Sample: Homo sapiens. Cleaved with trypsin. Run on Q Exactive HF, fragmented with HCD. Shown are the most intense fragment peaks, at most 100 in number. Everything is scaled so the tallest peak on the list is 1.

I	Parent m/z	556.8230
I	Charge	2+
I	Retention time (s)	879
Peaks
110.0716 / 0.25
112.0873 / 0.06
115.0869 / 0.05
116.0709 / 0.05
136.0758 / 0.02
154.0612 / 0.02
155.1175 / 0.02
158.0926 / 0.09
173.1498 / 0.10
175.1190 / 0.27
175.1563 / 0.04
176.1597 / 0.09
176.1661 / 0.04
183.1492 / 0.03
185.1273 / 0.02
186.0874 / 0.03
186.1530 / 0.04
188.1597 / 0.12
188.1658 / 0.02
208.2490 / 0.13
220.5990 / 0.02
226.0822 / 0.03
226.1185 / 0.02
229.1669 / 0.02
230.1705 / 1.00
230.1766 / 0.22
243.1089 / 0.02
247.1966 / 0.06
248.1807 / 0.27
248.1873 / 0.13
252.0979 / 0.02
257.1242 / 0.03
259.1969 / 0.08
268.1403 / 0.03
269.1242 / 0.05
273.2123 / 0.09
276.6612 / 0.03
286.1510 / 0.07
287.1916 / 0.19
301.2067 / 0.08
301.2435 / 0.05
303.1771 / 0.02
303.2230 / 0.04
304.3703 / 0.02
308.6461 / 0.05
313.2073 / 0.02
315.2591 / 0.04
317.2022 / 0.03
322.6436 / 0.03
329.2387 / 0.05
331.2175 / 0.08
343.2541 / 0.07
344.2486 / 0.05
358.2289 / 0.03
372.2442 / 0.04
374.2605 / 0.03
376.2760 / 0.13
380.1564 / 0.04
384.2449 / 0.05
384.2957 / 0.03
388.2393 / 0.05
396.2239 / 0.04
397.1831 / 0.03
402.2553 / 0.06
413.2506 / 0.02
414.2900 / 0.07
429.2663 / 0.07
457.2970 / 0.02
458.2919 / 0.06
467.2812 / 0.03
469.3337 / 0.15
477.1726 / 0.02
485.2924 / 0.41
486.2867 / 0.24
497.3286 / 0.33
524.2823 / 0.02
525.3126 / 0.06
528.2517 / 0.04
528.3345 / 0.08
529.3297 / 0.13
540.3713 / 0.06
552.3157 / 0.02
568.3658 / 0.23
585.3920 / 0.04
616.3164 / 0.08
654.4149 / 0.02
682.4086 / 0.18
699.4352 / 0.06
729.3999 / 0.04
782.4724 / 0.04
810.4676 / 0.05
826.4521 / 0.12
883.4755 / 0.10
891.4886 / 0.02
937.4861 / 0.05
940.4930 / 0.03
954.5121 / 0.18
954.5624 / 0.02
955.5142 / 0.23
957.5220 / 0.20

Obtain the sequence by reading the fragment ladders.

Precursor record: m/z 556.8230 | charge 2+ | neutral mass 1111.631 Da.

y series, C-terminal end first, starting from the mass of water plus a proton (19.018):
y1 175.1190: +156.1012 = R
y2 303.1771: +128.0581 = Q
y ion 616.3164: +313.1393 = a gap of unknown composition
y ion 729.3999: +113.0835 = L/I
y ion 826.4521: +97.0522 = P
Remainder from the last y ion to MH+: 286.19 = G with the terminal +229.16

Reading from the N-terminal end, the b series starts at a proton (1.007):
b1 287.1916: +286.1843 = G with the terminal +229.16
b2 384.2449: +97.0533 = P
b3 497.3286: +113.0837 = L/I
b4 568.3658: +71.0372 = A
b5 682.4086: +114.0428 = N
b6 810.4676: +128.0590 = Q
Last b ion to whole peptide (MH+, less water): 284.16 = a gap, perhaps Q + R

It matches (tmt)-GPLANQQR, which is 1111.630 Da by calculation. Note that the steps do not separate L from I.

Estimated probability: 0.99
Fragment ions: 112.0873 = R-NH3 immonium | 158.0926 = y(1)-NH3 | 175.1190 = y(1) | 230.1705 = tag ion | 259.1969 = a(1) | 286.1510 = y(2)-NH3 | 287.1916 = b(1) | 303.1771 = y(2) | 384.2449 = b(2) | 396.2239 = int. PLAN | 469.3337 = a(3) | 497.3286 = b(3) | 524.2823 = int. PLANQ | 528.2517 = y(4)-NH3 | 540.3713 = a(4) | 568.3658 = b(4) | 616.3164 = y(5) | 654.4149 = a(5) | 682.4086 = b(5) | 729.3999 = y(6) | 782.4724 = a(6) | 810.4676 = b(6) | 826.4521 = y(7)